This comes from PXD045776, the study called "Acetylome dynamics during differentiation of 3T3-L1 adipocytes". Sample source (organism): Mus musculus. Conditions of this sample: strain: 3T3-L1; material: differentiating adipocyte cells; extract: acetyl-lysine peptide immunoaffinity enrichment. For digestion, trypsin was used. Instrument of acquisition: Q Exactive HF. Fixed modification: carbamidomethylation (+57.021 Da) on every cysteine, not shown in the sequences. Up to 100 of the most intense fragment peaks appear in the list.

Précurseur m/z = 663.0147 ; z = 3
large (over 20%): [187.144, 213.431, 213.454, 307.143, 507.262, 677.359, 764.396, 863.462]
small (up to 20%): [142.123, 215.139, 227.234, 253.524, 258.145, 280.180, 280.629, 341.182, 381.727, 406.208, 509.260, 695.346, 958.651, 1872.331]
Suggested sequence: ITAAQHSVTGSAVSK[+42.0106]TVCK
Probability correct: 0.90
Chemical formula: C83H143N25O29S
Monoisotopic mass: 1986.0204 Da
From protein: Phosphatidylinositol-binding clathrin assembly protein (Picalm, Q7M6Y3)
Order taken from the database: I1-T2, A3-A12, C18-K19
Fragment annotation:
m/z 764.396: y6+
m/z 307.143: y2+
m/z 187.144: a2+
m/z 507.262: y4+
m/z 863.462: y7+
m/z 677.359: y5+
m/z 215.139: b2+
m/z 406.208: y3+
m/z 258.145: internal SK[+42.0106]